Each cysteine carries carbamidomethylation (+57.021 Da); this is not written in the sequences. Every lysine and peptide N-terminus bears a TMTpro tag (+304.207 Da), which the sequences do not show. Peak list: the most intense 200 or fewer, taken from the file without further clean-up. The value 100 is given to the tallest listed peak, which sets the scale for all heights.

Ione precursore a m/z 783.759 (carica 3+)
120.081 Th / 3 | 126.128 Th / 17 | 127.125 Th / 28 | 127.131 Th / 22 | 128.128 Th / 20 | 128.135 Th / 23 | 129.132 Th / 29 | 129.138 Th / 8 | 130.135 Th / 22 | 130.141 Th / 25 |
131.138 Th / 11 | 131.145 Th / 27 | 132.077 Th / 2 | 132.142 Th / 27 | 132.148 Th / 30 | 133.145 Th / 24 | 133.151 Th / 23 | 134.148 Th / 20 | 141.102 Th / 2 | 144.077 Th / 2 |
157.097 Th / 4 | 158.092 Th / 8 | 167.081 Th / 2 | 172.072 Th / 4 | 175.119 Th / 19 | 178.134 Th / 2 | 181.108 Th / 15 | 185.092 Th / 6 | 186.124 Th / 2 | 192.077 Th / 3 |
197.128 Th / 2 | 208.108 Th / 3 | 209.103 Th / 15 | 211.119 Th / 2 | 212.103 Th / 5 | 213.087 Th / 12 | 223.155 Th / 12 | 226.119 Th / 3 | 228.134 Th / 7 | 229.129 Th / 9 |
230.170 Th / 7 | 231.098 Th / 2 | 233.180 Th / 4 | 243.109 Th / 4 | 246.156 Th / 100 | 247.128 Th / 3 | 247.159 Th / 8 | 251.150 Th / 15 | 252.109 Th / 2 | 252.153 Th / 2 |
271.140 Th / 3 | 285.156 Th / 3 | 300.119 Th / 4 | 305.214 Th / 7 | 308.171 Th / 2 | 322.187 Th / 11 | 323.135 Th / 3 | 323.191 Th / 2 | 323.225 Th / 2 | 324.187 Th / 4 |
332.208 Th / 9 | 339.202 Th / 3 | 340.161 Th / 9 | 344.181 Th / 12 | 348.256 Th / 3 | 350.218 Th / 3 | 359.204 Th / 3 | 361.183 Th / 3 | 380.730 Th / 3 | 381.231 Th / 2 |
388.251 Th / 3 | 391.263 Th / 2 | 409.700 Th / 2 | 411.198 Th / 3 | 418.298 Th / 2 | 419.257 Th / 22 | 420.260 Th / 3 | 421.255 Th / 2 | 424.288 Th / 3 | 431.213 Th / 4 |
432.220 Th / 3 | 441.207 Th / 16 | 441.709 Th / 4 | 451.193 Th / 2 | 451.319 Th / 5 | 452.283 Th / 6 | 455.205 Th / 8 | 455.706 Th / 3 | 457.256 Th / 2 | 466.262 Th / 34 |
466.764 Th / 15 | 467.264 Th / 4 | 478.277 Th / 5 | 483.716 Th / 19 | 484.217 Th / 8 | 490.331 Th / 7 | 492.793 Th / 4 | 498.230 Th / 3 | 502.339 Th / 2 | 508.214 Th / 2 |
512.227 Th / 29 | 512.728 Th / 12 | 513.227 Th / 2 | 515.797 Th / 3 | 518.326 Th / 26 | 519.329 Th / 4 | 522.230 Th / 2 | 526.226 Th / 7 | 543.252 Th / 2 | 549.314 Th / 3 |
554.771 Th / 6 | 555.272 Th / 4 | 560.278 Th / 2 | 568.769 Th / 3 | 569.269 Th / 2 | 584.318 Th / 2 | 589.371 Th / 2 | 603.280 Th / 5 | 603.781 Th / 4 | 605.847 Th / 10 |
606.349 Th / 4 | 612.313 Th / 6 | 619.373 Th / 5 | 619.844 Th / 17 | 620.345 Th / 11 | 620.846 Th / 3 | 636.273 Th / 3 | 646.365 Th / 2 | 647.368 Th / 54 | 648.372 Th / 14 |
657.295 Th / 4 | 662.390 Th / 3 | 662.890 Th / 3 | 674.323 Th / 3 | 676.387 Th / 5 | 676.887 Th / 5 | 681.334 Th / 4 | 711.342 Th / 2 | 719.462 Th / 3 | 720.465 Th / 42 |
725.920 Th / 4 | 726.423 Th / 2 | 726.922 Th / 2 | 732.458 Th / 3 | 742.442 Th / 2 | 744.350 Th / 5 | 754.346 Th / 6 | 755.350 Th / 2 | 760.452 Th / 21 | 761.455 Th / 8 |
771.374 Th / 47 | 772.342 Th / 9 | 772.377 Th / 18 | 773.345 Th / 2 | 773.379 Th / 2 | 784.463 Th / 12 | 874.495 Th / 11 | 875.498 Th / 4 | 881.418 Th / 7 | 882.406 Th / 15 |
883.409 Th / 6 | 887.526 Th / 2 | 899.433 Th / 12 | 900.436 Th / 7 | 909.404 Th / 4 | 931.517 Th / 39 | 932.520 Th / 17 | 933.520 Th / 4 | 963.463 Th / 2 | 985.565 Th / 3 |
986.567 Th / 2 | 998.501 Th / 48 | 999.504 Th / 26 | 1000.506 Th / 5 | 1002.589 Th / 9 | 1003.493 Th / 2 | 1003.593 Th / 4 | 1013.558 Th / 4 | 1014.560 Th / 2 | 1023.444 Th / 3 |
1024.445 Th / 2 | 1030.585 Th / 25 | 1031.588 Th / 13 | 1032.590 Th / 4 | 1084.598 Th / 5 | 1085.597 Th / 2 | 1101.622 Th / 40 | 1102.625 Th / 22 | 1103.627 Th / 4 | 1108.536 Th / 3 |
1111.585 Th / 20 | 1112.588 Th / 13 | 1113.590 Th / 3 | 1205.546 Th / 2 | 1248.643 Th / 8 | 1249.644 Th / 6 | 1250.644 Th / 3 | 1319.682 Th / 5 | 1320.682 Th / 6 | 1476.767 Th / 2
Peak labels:
126.128: reporter ion
127.125: reporter ion
127.131: reporter ion
128.128: reporter ion
128.135: reporter ion
129.132: reporter ion
129.138: reporter ion
130.135: reporter ion
130.141: reporter ion
131.138: reporter ion
131.145: reporter ion
132.142: reporter ion
132.148: reporter ion
133.145: reporter ion
133.151: reporter ion
134.148: reporter ion
144.077: int NG-CO
157.097: int GV
158.092: y1-NH3
172.072: int NG
175.119: y1
181.108: int AH-CO
209.103: int AH
212.103: int PN
223.155: int HL-CO
226.119: int QP
228.134: int LN
229.129: y2-NH3
243.109: int NQ
246.156: y2
247.159: y2 M+1
251.150: int HL
252.153: int HL M+1
271.140: int NGV
285.156: int LNG
305.214: tag ion
308.171: int VAH
322.187: int AHL
323.191: int AHL M+1
340.161: int QPN
350.218: int HLV
361.183: y3
391.263: a1
411.198: int PNQA
419.257: b1
420.260: b1 M+1
421.255: int VAHL
478.277: int HLVQ
490.331: a2
518.326: b2
519.329: b2 M+1
526.226: int PNQAD
543.252: y5-NH3
560.278: y5
619.373: a3
619.844: b9++
620.345: b9++ M+1
620.846: b9++ M+2
647.368: b3
648.372: b3 M+1
657.295: y6-NH3
674.323: y6
676.387: b10++
676.887: b10++ M+1
725.920: b11++
726.423: b11++ M+1
726.922: b11++ M+2
732.458: a4
742.442: b4-H2O
754.346: y7-NH3
755.350: y7-NH3 M+1
760.452: b4
761.455: b4 M+1
771.374: y7
772.377: y7 M+1
773.379: y7 M+2
874.495: b5
875.498: b5 M+1
881.418: y8-H2O
882.406: y8-NH3
883.409: y8-NH3 M+1
899.433: y8
900.436: y8 M+1
931.517: b6
932.520: b6 M+1
933.520: b6 M+2
998.501: y9
999.504: y9 M+1
1000.506: y9 M+2
1002.589: a7
1003.593: a7 M+1
1013.558: b7-NH3
1014.560: b7-NH3 M+1
1030.585: b7
1031.588: b7 M+1
1032.590: b7 M+2
1084.598: b8-NH3
1085.597: b8-NH3 M+1
1101.622: b8
1102.625: b8 M+1
1103.627: b8 M+2
1111.585: y10
1112.588: y10 M+1
1113.590: y10 M+2
1248.643: y11
1249.644: y11 M+1
1250.644: y11 M+2
1319.682: y12
1320.682: y12 M+1
Possible identities:
- NVELNGVAHLVQPNQADAR (confidence 99%)
Formula: C94[13C]7H166N30[15N]2O32; Share of listed intensity explained: 74%; Cleavages seen: 17 of 18; From protein: tRNA (guanine(26)-N(2))-dimethyltransferase (Trmt1, A0A140UHW6); Species: Rattus norvegicus; Neutral mass: 2348.255 Da; Stretches of unproven order: Q15-A16

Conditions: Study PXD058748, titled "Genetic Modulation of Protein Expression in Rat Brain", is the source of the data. Derived from Rattus norvegicus. Conditions of this sample: material: whole brain. Proteins were digested with trypsin. The fragmentation method was HCD, and the measurements were made on Orbitrap Fusion.